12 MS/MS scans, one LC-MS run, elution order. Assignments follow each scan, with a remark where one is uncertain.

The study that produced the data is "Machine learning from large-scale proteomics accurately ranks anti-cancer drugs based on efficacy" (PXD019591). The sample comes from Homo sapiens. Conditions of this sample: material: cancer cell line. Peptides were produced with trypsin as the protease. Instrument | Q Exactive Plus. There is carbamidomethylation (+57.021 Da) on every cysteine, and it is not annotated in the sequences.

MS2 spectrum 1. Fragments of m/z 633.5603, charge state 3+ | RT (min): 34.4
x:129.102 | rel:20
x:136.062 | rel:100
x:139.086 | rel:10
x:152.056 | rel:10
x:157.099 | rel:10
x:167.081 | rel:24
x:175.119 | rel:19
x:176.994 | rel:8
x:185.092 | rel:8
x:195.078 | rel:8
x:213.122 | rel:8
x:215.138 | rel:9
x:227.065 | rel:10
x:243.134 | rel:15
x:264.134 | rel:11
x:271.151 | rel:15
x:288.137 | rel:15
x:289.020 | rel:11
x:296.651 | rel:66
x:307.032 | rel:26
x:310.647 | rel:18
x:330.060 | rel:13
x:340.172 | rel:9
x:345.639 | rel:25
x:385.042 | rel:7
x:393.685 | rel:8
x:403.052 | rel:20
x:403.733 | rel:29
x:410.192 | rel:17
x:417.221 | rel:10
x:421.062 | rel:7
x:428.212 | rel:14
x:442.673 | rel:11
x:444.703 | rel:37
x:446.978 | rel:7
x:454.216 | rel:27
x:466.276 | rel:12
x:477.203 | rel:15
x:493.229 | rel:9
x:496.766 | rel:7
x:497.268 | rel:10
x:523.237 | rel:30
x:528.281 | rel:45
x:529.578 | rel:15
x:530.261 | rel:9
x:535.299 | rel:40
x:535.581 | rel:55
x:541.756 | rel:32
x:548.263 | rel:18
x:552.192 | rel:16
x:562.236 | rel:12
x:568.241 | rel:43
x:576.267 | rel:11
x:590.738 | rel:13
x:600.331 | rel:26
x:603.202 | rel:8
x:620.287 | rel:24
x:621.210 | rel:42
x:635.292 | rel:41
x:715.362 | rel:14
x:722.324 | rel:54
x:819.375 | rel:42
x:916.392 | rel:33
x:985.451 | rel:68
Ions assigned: 175.119 = y1+, 271.151 = b2+, 340.172 = b3-H3PO4+, 410.192 = y7++, 417.221 = y3+, 444.703 = y8-H3PO4++, 454.216 = b4-H3PO4+, 493.229 = y9-H3PO4++, 541.756 = y10-H3PO4++, 548.263 = y4+, 552.192 = b4+, 590.738 = y10++, 621.210 = b5-H3PO4+, 635.292 = y5+, 722.324 = y6+, 819.375 = y7+, 985.451 = y9-H3PO4+
Interpretation: RNS[Phospho]NS[Phospho]PPS[Phospho]PSSMNQR - high
Mods: phosphorylation on S3, phosphorylation on S5 and phosphorylation on S8
Bonds covered: 9 of 14
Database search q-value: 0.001
Residues whose order the peaks leave open: R1-N2, S3-N4, P6-S8, N13-Q14

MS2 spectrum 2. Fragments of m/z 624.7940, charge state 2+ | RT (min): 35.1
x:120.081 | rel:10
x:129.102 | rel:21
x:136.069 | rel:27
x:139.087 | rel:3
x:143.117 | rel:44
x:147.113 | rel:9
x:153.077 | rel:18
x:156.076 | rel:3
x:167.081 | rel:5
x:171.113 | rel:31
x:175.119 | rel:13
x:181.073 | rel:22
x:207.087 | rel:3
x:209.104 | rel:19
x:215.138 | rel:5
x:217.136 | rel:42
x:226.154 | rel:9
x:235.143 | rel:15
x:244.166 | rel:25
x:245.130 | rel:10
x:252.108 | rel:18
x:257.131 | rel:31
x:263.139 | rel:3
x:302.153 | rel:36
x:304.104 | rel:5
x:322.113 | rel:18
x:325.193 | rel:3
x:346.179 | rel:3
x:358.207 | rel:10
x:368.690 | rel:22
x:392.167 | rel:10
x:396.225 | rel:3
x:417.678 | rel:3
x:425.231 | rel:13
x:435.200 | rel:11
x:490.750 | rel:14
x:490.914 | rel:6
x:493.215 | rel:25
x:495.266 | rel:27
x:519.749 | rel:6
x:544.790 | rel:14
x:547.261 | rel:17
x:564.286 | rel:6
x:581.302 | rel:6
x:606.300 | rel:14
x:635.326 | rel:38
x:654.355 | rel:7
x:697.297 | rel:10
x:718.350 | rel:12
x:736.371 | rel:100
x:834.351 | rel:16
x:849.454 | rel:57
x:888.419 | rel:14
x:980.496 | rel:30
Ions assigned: 129.102 = y1-H2O+, 143.117 = a2+, 147.113 = y1+, 171.113 = b2+, 215.138 = int(IT), 217.136 = int(IM-CO), 226.154 = y2-H2O+, 244.166 = y2+, 245.130 = int(IM), 252.108 = int(HN), 302.153 = b3+, 346.179 = int(MIT), 358.207 = y3+, 368.690 = y7-H3PO4++, 417.678 = y7++, 425.231 = y8-H3PO4++, 490.750 = y9-H3PO4++, 495.266 = y4+, 564.286 = y5-H3PO4+, 635.326 = y6-H3PO4+, 736.371 = y7-H3PO4+, 834.351 = y7+, 849.454 = y8-H3PO4+, 980.496 = y9-H3PO4+
Interpretation: GIMITAS[Phospho]HNPK - fairly high
Mods: phosphorylation on S7
Bonds covered: 7 of 10
Residues whose order the peaks leave open: G1-I2, T5-S7

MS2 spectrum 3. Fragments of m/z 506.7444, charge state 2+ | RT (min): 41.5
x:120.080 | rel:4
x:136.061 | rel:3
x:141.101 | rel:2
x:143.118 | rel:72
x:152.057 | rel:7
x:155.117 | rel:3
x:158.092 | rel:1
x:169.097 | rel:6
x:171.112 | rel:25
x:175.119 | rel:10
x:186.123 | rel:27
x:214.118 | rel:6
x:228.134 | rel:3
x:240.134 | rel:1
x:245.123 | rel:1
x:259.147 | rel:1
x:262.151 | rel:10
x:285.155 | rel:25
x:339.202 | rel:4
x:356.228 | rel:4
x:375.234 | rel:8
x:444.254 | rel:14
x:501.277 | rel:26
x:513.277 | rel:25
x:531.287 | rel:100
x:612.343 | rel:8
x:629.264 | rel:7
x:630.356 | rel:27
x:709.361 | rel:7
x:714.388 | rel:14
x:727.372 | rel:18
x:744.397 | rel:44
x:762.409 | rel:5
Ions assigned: 143.118 = a2+, 158.092 = y1-NH3+, 171.112 = b2+, 175.119 = y1+, 186.123 = int(NV-CO), 214.118 = int(NV), 228.134 = int(LN), 245.123 = y2-NH3+, 262.151 = y2+, 285.155 = b3+, 375.234 = y3+, 444.254 = y4-H3PO4+, 531.287 = y5-H3PO4+, 629.264 = y5+, 630.356 = y6-H3PO4+, 744.397 = y7-H3PO4+
Interpretation: GLNVSS[Phospho]ISR - fairly high; or GLNVS[Phospho]SISR - very low
The fragments leave the site open.
Mods: phosphorylation on S6
Bonds covered: 6 of 8
Residues whose order the peaks leave open: G1-L2, S5-S6

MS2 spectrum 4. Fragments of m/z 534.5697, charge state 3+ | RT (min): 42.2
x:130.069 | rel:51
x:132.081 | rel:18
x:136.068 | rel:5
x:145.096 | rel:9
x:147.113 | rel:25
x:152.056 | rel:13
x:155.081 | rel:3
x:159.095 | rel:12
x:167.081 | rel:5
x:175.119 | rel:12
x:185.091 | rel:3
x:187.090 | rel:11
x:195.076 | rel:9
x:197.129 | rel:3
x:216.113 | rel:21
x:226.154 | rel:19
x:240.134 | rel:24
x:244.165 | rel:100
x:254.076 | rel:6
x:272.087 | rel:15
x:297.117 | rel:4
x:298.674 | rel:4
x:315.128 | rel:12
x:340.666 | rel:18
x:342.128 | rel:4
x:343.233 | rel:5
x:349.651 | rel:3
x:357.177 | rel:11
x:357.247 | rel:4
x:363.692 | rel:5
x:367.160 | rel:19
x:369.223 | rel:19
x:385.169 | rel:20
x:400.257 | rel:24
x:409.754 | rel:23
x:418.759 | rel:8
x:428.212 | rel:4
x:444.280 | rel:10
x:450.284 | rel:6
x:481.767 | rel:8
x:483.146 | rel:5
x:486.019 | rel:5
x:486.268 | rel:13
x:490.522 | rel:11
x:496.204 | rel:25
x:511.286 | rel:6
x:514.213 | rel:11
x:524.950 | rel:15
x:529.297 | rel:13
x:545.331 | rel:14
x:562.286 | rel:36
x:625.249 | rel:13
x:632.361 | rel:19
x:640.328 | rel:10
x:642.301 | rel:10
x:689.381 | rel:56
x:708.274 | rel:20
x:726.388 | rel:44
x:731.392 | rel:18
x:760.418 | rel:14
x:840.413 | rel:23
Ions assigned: 147.113 = y1+, 226.154 = y2-H2O+, 244.165 = y2+, 272.087 = b3-H3PO4+, 357.247 = y3+, 385.169 = b4-H3PO4+, 444.280 = y4+, 483.146 = b4+, 514.213 = b5-H3PO4+, 545.331 = y5+, 632.361 = y6+, 689.381 = y7+, 760.418 = y8+
Interpretation: S[Phospho]SDLEETAGSTSIPK - low; or SS[Phospho]DLEETAGSTSIPK - low
The fragments leave the site open.

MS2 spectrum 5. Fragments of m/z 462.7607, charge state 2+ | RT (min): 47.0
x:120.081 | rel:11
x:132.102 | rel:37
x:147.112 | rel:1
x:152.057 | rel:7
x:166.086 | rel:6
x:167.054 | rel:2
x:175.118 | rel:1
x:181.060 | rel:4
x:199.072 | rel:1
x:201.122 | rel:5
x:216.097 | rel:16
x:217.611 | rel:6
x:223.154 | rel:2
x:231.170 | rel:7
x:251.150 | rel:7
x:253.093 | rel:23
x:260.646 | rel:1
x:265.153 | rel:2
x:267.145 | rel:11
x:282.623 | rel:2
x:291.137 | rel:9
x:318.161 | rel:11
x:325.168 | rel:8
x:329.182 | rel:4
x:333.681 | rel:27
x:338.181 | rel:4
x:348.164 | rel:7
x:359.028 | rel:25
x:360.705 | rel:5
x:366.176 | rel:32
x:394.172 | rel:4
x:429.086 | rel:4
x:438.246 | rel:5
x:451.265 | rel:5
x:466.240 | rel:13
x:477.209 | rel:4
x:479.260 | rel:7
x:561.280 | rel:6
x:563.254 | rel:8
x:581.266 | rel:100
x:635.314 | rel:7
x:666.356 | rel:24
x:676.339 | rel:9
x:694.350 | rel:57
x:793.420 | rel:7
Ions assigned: 132.102 = y1+, 199.072 = b2-NH3+, 216.097 = b2+, 223.154 = int(IH-CO), 231.170 = y2+, 251.150 = int(IH), 253.093 = int(HD), 282.623 = b5-NH3++, 291.137 = b5++, 329.182 = b3+, 366.176 = int(IHD), 438.246 = a4+, 466.240 = b4+, 479.260 = int(IHDI), 563.254 = b5-H2O+, 581.266 = b5+, 666.356 = a6+, 676.339 = b6-H2O+, 694.350 = b6+, 793.420 = b7+
Interpretation: SQIHDIVL - high
Mods: none
Bonds covered: 6 of 7
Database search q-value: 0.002
Residues whose order the peaks leave open: S1-Q2

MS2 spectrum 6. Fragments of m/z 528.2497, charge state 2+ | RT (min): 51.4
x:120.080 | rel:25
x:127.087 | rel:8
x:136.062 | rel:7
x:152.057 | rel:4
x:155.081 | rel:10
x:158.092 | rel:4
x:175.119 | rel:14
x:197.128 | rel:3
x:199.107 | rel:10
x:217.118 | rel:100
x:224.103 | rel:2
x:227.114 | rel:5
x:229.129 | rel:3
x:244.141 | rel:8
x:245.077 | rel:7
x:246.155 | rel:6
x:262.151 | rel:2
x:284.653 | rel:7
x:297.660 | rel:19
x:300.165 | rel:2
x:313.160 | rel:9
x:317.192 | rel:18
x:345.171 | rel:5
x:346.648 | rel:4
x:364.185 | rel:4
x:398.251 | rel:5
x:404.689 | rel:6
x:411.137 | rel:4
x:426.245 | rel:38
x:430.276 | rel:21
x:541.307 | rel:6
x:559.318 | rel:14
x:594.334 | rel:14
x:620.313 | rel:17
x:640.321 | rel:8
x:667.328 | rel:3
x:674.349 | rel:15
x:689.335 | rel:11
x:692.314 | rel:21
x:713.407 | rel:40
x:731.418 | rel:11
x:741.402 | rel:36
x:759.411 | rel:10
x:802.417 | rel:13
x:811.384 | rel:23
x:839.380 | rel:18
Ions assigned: 120.080 = immonium F, 199.107 = y2-H2O+, 217.118 = y2+, 227.114 = b2-NH3+, 244.141 = b2+, 262.151 = b5-H3PO4++, 313.160 = b3-H3PO4+, 364.185 = y3+, 411.137 = b3+, 426.245 = b4-H3PO4+, 594.334 = b6-H3PO4+, 692.314 = b6+, 741.402 = b7-H3PO4+, 811.384 = a7+, 839.380 = b7+
Interpretation: SRS[Phospho]LPAFPT - fairly high
Mods: phosphorylation on S3
Bonds covered: 4 of 8
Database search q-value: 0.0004
Residues whose order the peaks leave open: S1-R2, L4-A6, P8-T9

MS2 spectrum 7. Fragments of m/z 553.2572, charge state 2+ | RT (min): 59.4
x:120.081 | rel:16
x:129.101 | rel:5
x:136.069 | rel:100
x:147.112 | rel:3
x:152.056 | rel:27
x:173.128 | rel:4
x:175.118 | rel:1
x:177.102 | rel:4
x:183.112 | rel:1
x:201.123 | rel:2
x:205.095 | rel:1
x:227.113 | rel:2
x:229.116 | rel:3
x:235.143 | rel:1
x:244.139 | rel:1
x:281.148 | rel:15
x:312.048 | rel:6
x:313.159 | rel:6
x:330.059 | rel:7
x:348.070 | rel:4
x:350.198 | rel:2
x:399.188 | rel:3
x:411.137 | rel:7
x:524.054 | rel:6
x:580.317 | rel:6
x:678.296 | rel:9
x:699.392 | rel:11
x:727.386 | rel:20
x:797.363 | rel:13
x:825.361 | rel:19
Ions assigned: 120.081 = immonium F, 227.113 = b2-NH3+, 244.139 = b2+, 281.148 = y2+, 313.159 = b3-H3PO4+, 411.137 = b3+, 580.317 = b6-H3PO4+, 678.296 = b6+, 727.386 = b7-H3PO4+, 797.363 = a7+, 825.361 = b7+
Interpretation: SRS[Phospho]PLGFYV - high
Mods: phosphorylation on S3
Bonds covered: 4 of 8
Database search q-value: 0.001
Residues whose order the peaks leave open: S1-R2, P4-G6, Y8-V9

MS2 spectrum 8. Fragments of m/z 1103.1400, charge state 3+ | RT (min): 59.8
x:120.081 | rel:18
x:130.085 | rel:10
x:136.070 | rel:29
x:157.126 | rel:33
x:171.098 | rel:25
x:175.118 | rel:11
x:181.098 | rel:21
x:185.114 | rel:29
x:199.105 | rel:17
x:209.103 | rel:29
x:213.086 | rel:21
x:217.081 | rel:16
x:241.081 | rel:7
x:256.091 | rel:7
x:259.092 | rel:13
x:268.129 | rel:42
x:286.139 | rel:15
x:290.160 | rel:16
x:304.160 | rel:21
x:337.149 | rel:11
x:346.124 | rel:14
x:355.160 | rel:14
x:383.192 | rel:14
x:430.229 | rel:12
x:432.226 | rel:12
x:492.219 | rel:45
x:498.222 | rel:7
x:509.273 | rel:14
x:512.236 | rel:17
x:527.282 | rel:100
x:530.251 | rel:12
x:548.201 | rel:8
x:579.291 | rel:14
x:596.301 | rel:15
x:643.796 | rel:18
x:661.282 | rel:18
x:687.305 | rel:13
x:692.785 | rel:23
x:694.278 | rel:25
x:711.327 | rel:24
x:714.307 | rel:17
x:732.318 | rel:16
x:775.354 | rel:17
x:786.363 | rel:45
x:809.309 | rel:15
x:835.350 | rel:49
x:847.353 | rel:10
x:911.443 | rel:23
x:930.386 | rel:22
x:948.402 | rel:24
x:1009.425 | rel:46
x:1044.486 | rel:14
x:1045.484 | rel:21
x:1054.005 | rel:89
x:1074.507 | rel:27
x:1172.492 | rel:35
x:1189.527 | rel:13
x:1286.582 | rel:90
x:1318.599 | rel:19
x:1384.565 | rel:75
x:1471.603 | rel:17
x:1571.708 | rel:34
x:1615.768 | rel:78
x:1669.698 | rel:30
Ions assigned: 130.085 = y1-NH3+, 213.086 = int(PD), 217.081 = int(SE), 241.081 = int(EE-H2O), 259.092 = int(EE), 268.129 = int(SPT-H2O), 286.139 = int(SPT), 346.124 = int(SEE), 383.192 = b4-H2O+, 430.229 = y4+, 498.222 = int(PTSPD), 509.273 = y5-H2O+, 512.236 = b5-H2O+, 527.282 = y5+, 530.251 = b5+, 596.301 = y6-H3PO4+, 643.796 = y12-H3PO4++, 661.282 = int(PTSPDY), 687.305 = y13-H3PO4++, 692.785 = y12++, 694.278 = y6+, 711.327 = y7-H3PO4+, 786.363 = y15-H3PO4++, 809.309 = y7+, 835.350 = y15++, 911.443 = y9-H3PO4+, 1009.425 = y9+, 1074.507 = y10-H3PO4+, 1172.492 = y10+, 1189.527 = y11-H3PO4+, 1286.582 = y12-H3PO4+, 1384.565 = y12+, 1471.603 = y13+, 1571.708 = y15-H3PO4+, 1669.698 = y15+
Interpretation: ALSEEM[Oxidation]ADTLEEGSASPTSPDYSLDS[Phospho]PGPEK as its M+1 isotope - medium; or ALSEEMADTLEEGSASP[Oxidation]TSPDYSLDS[Phospho]PGPEK as its M+1 isotope - very low
The fragments leave the site open.

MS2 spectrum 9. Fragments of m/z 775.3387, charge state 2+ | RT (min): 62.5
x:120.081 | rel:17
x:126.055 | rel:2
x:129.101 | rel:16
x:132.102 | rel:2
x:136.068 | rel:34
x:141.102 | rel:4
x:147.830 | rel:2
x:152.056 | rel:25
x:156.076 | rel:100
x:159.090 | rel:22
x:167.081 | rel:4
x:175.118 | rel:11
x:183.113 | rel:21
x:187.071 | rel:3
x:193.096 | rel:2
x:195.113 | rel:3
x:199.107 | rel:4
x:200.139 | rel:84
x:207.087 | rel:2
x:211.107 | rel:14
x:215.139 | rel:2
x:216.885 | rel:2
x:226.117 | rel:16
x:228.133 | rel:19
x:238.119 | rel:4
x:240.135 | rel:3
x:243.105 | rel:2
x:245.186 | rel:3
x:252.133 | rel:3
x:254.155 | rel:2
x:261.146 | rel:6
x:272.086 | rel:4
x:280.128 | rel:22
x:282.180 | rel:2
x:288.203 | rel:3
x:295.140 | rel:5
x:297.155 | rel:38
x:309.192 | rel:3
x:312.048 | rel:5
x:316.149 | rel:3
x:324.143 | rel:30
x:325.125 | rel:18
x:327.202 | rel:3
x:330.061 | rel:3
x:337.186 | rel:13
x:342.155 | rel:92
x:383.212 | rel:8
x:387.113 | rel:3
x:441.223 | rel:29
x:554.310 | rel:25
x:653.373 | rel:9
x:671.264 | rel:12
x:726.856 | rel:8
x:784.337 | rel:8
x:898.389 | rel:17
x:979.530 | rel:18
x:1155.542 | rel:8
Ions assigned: 156.076 = y1+, 159.090 = immonium W, 187.071 = int(DA), 200.139 = a2+, 211.107 = b2-NH3+, 228.133 = b2+, 297.155 = b3-H3PO4+, 324.143 = y2-H2O+, 327.202 = int(NVL), 342.155 = y2+, 441.223 = y3+, 554.310 = y4+, 653.373 = y5+, 898.389 = b9-H3PO4+, 1155.542 = y10+
Interpretation: NLS[Phospho]SDDANVLVWH - high
Mods: phosphorylation on S3
Bonds covered: 7 of 12
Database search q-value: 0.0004
Residues whose order the peaks leave open: N1-L2, S4-N8

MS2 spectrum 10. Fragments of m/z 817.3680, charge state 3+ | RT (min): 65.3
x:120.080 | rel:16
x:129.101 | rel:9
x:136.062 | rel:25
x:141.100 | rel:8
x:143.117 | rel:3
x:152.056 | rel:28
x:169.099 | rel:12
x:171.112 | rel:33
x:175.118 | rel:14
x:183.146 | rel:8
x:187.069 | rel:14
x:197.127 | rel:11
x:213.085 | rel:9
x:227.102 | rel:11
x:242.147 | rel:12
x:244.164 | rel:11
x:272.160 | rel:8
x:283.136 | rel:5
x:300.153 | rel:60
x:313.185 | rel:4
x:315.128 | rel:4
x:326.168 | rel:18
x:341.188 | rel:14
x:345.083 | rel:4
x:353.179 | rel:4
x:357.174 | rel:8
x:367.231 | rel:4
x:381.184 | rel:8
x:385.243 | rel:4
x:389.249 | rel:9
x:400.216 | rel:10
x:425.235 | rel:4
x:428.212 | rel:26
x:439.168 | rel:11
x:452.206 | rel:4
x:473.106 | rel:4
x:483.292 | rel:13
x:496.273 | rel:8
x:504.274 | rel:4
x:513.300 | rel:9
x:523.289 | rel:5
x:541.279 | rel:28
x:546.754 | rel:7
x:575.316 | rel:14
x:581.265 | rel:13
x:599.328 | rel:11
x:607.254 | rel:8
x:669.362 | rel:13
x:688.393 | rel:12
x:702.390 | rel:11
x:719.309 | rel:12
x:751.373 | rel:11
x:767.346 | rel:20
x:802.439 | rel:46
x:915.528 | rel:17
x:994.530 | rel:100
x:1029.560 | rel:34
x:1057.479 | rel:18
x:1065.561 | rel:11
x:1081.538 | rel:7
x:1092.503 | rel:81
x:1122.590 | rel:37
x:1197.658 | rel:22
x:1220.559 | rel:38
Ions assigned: 175.118 = y1+, 300.153 = int(LAD), 341.188 = b3-H3PO4+, 389.249 = y3+, 439.168 = b3+, 452.206 = b8-H3PO4++, 504.274 = y4+, 575.316 = y5+, 599.328 = y11++, 607.254 = b5+, 688.393 = y6+, 719.309 = b13-H3PO4++, 802.439 = y7+, 915.528 = y8+, 1029.560 = y9+, 1197.658 = y11+
Interpretation: TRT[Phospho]PAS[Phospho]INAT[Phospho]PANINLADLTR - medium; or T[Phospho]RTPAS[Phospho]INAT[Phospho]PANINLADLTR - very low
The fragments leave the site open.

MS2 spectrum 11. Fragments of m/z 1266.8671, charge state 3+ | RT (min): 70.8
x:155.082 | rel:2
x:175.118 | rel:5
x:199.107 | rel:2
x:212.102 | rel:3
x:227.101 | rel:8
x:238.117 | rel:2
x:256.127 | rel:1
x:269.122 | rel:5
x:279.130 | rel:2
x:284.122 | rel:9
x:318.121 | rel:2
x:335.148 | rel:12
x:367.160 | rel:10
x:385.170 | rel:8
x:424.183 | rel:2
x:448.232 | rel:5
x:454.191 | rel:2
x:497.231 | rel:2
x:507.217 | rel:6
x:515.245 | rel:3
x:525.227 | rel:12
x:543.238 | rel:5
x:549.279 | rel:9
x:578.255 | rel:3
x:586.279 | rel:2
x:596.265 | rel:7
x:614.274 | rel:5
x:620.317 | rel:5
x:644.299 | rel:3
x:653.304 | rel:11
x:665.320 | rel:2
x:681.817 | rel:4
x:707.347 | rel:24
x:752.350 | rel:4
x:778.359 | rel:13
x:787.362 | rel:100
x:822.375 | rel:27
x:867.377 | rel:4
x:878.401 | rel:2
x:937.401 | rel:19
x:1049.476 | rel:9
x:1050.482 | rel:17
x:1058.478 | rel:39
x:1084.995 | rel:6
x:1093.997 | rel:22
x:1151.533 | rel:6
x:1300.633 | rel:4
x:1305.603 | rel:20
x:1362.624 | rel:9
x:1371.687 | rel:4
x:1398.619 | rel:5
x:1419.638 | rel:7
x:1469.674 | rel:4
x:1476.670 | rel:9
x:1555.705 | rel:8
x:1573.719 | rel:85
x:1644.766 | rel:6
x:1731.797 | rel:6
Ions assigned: 155.082 = int(PG), 175.118 = y1+, 199.107 = int(PE-CO), 212.102 = int(PGG), 227.101 = int(PE), 238.117 = int(SAP-H2O), 256.127 = int(SAP), 269.122 = int(PGGG), 284.122 = int(PEG), 318.121 = y2-NH3+, 335.148 = y2+, 385.170 = int(PEGT), 448.232 = y3+, 543.238 = int(PEGTSA), 549.279 = y4+, 596.265 = y11-NH3++, 620.317 = y5+, 644.299 = y12-H2O++, 653.304 = y12++, 681.817 = y13++, 707.347 = y6+, 778.359 = y16-H2O++, 787.362 = y16++, 822.375 = y7+, 937.401 = y8+, 1049.476 = y22-H2O++, 1050.482 = y9+, 1058.478 = y22++, 1084.995 = y23-H2O++, 1093.997 = y23++, 1151.533 = y10+, 1305.603 = y12+, 1362.624 = y13+, 1419.638 = y14+, 1476.670 = y15+, 1555.705 = y16-H2O+, 1573.719 = y16+, 1644.766 = y17+, 1731.797 = y18+
Interpretation: LAS[Phospho]PS[Phospho]GSTSS[Phospho]GLEVVAPEGTSAPGGGPGTLDDSATICR - very low; or LAS[Phospho]PS[Phospho]GSTS[Phospho]SGLEVVAPEGTSAPGGGPGTLDDSATICR - very low; or LAS[Phospho]PSGS[Phospho]TS[Phospho]SGLEVVAPEGTSAPGGGPGTLDDSATICR - very low; or LAS[Phospho]PSGSTS[Phospho]S[Phospho]GLEVVAPEGTSAPGGGPGTLDDSATICR - very low
The fragments leave the site open.

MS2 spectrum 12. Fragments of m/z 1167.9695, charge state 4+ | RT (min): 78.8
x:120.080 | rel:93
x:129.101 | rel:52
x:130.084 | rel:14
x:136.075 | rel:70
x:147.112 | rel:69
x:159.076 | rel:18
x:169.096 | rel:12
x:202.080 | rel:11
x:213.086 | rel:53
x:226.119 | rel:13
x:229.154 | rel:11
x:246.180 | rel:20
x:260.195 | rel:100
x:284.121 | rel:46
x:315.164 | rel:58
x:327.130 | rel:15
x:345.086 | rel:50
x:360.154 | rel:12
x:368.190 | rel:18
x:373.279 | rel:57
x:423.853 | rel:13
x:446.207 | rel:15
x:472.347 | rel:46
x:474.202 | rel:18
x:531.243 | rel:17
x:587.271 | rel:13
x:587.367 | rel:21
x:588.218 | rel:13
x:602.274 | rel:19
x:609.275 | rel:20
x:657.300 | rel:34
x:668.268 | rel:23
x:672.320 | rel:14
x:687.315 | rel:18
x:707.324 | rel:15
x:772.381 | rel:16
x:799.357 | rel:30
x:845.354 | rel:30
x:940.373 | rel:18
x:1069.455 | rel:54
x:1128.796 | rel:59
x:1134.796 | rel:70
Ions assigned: 120.080 = immonium F, 129.101 = y1-H2O+, 130.084 = y1-NH3+, 136.075 = immonium Y, 147.112 = y1+, 159.076 = b2+, 213.086 = int(PD), 260.195 = y2+, 284.121 = int(PDA), 327.130 = int(YY), 360.154 = int(FPD), 373.279 = y3+, 472.347 = y4+, 474.202 = int(FYY), 531.243 = b6+, 587.367 = y5+, 602.274 = b7+, 845.354 = b9+, 940.373 = y15-H3PO4++
Interpretation: SAVDGTAENPFLDNPDAFYYFPDSGFFCEENS[Phospho]S[Phospho]DDDVILK as its M+1 isotope - medium; or SAVDGTAENPFLDNPDAFYYFPDS[Phospho]GFFCEENSS[Phospho]DDDVILK as its M+1 isotope - very low
The fragments leave the site open.